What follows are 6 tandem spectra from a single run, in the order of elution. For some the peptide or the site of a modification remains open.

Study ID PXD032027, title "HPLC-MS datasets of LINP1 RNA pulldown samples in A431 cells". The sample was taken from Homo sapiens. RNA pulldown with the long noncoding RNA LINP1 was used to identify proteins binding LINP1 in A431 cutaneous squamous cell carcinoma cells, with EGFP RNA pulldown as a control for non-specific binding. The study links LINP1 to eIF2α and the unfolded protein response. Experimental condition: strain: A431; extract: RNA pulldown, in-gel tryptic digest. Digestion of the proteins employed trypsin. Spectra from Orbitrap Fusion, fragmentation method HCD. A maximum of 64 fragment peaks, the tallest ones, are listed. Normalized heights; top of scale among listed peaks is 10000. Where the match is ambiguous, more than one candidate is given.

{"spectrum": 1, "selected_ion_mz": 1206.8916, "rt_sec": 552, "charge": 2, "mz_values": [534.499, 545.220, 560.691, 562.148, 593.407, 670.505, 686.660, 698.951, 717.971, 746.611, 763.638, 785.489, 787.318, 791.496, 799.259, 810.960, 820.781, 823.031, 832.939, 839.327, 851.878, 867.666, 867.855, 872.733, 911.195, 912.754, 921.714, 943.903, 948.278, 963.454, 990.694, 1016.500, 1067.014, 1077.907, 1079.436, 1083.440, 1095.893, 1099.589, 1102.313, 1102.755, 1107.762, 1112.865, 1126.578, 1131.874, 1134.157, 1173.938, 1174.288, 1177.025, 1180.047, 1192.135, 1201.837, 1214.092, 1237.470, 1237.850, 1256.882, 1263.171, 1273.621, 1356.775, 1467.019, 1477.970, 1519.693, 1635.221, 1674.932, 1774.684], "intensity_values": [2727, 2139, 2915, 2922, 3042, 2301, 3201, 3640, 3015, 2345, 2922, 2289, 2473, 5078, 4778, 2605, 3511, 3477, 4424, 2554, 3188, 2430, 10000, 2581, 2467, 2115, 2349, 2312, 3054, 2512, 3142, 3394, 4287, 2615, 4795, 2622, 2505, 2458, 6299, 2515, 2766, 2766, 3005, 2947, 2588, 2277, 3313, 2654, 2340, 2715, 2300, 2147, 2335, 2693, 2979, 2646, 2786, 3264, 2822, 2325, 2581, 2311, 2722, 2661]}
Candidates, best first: unidentified

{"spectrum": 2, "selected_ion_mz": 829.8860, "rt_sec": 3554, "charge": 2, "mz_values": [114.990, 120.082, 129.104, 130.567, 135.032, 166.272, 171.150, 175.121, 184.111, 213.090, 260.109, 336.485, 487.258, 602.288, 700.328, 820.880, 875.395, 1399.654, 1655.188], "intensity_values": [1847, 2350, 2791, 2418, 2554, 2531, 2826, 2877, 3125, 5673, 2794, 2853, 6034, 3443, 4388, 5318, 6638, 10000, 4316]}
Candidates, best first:
1. QMPDVNVSWDGEGPK, probability 90%
Mass error: +10.1 ppm
Explained intensity: 63%
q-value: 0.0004
Protein: Pyruvate dehydrogenase protein X component, mitochondrial (PDHX, O00330)
Annotated peaks: y1-H2O+ at 129.104 | internal PD at 213.090 | b2+ at 260.109 | y5+ at 487.258 | y6+ at 602.288 | y13++ at 700.328 | parent-H2O++ at 820.880 | y8+ at 875.395 | y13+ at 1399.654

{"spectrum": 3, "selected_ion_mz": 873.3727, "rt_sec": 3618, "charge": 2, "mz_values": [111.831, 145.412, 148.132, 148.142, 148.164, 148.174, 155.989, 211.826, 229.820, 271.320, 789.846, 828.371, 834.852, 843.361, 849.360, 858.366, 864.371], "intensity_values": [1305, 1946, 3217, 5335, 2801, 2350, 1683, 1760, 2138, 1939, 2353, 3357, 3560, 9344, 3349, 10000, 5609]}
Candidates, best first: no reliable match

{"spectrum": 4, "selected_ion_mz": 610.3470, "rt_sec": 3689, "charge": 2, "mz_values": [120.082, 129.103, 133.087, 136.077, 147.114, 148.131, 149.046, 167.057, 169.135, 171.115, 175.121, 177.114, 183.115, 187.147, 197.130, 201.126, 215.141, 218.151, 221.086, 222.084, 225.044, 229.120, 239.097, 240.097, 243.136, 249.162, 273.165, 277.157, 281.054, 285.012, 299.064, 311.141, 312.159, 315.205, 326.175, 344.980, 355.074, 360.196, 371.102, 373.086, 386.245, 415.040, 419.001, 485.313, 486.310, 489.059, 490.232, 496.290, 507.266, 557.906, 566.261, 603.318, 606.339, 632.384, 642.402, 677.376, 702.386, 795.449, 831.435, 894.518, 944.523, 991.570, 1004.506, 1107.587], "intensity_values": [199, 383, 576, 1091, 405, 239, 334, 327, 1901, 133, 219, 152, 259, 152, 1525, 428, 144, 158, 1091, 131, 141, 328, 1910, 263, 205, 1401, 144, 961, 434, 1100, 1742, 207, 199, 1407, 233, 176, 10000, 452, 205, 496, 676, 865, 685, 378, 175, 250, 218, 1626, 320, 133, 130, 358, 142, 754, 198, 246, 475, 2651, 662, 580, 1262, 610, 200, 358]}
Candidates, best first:
1. LDPVYFVAPAK, probability 99%
Mass error: +11.9 ppm
Explained intensity: 29%
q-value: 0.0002
Protein: Laminin subunit gamma-2 (LAMC2, Q13753)
Annotated peaks: immonium F at 120.082 | y1-H2O+ at 129.103 | immonium Y at 136.077 | y1+ at 147.114 | a2+ at 201.126 | y2+ at 218.151 | b2+ at 229.120 | internal DPV at 312.159 | y3+ at 315.205 | b3+ at 326.175 | internal PVY at 360.196 | y4+ at 386.245 | y5+ at 485.313 | y9++ at 496.290 | internal PVYF at 507.266 | internal PVYFV at 606.339 | y6+ at 632.384 | internal PVYFVA at 677.376 | y7+ at 795.449 | y8+ at 894.518 | y9+ at 991.570

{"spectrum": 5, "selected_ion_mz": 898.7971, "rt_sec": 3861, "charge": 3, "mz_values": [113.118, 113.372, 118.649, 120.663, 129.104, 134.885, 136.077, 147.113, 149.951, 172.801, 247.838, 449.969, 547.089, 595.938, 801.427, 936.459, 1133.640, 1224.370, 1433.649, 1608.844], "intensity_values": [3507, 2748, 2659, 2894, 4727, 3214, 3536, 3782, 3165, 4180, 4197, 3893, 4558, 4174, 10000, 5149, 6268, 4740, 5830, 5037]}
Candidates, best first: no confident match

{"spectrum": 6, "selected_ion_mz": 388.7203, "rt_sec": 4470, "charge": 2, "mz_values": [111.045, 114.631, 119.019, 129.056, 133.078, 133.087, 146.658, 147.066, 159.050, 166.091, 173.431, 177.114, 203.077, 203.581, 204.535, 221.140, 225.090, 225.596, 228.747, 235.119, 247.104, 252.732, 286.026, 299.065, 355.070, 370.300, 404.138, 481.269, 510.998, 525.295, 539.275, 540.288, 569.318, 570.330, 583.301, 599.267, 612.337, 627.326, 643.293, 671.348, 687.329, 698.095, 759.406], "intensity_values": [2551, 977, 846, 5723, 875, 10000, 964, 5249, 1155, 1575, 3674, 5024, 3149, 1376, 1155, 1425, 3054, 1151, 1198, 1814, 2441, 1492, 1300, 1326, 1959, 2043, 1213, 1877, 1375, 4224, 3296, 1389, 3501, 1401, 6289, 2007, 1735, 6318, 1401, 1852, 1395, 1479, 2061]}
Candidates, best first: none found